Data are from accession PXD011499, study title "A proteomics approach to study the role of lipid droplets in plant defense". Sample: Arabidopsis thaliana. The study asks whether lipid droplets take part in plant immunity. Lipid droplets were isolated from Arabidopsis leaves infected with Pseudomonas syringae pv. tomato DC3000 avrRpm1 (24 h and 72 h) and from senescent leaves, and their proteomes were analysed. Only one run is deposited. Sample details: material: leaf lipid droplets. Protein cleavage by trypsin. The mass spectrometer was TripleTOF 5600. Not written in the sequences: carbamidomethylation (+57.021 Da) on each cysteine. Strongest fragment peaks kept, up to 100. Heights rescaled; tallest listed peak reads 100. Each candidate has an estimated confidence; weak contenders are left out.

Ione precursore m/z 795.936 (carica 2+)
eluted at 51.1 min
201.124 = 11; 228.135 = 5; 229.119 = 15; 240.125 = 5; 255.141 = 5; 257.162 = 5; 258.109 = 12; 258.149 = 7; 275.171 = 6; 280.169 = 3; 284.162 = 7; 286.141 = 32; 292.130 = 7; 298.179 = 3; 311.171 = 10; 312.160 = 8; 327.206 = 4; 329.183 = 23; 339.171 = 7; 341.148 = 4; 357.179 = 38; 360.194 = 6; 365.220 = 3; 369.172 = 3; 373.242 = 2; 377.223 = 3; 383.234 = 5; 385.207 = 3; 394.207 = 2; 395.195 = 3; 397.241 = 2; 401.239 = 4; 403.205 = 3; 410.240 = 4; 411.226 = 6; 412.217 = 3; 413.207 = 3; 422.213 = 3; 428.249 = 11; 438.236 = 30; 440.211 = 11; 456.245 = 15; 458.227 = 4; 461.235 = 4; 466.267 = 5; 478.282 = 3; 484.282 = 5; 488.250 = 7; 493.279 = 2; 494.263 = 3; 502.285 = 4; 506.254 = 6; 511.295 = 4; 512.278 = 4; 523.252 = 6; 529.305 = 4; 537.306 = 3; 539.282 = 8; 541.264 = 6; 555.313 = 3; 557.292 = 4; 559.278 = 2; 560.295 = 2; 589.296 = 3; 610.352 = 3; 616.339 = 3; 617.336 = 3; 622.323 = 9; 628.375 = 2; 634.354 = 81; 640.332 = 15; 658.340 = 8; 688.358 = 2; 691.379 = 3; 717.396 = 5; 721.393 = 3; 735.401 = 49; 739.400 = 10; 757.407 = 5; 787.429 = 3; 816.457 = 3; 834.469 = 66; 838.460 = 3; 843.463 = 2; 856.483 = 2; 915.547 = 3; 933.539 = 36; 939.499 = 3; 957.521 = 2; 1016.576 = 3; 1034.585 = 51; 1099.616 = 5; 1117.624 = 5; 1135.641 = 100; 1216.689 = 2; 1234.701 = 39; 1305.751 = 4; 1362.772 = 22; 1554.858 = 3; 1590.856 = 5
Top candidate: VEGAVTTVVTPVYQK (99%)
Modifications: none | Cleavages seen: 12 of 14 | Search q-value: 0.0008 | Measured neutral mass: 1589.857 Da
Annotated peaks:
1135.641 y10
634.354 y5
834.469 y7
1034.585 y9
735.401 y6
1234.701 y11
357.179 b4
933.539 y8
286.141 b3
438.236 y3
329.183 a4
1362.772 y13
456.245 b5
229.119 b2
640.332 b7-18
258.109 EGA internal
428.249 a5
201.124 a2
739.400 b8-18
539.282 b6-18
658.340 b7
292.130 YQ internal
488.250 PVYQ internal
258.149 a3
339.171 b4-18
360.194 PVY internal
275.171 y2
717.396 y6-18
757.407 b8
228.135 GAV internal
1117.624 y10-18
257.162 y2-18
401.239 VTTV internal
1305.751 y12
557.292 b6
537.306 y4
617.336 y5-17
816.457 y7-18
787.429 parent-17^2+
838.460 b9-18
298.179 VTP internal
939.499 b10-18
1016.576 y9-18
915.547 y8-18
397.241 VVTP internal
856.483 b9
1216.689 y11-18
957.521 b10